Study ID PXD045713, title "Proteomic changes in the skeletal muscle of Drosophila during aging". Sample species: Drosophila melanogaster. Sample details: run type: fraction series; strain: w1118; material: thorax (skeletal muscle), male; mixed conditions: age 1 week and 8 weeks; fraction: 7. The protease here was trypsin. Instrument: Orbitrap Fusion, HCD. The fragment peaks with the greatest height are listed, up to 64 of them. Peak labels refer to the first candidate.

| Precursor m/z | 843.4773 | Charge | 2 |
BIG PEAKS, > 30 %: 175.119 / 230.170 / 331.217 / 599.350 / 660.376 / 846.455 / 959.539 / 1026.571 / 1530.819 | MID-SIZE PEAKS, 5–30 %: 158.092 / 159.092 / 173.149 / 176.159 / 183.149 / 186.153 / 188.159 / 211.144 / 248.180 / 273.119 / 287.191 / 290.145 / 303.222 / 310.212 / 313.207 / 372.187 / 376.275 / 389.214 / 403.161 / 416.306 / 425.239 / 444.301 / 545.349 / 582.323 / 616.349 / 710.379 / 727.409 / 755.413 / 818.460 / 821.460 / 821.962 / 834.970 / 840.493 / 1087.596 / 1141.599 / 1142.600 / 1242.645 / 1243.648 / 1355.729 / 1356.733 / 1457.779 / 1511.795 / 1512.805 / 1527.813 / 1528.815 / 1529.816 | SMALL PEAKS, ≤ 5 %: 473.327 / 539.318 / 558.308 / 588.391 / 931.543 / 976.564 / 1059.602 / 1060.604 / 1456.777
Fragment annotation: 158.092 y1-NH3+, 159.092 imm. W, 175.119 y1+, 183.149 int PI-CO, 211.144 int PI, 230.170 cleaved tag, 273.119 y2-NH3+, 290.145 y2+, 303.222 a1+, 310.212 int PIV, 331.217 b1+, 372.187 y3-NH3+, 389.214 y3+, 403.161 int TDW, 416.306 a2+, 425.239 int PIVD, 444.301 b2+, 545.349 b3+, 582.323 y5-NH3+, 599.350 y5+, 660.376 b4+, 710.379 y6-NH3+, 727.409 y6+, 818.460 a5+, 840.493 y7+, 846.455 b5+, 931.543 a6+, 959.539 b6+, 1026.571 y8+, 1059.602 a7+, 1060.604 a7+ isotope, 1087.596 b7+, 1141.599 y9+, 1142.600 y9+ isotope, 1242.645 y10+, 1243.648 y10+ isotope, 1355.729 y11+, 1356.733 y11+ isotope
First choice: [TMT6plex]-TITDWLQPIVDR, confident, 99%
Molecular formula: C74[13C]4H125N18[15N]O22
Calculated monoisotopic mass: 1684.9351 Da
Error: +2.9 ppm
Cleavages seen: 10 of 11
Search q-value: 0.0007
Protein: Not1, isoform H (Not1, A0A0B4LEZ3)
Species: Drosophila melanogaster
Stretches of unproven order: P8-I9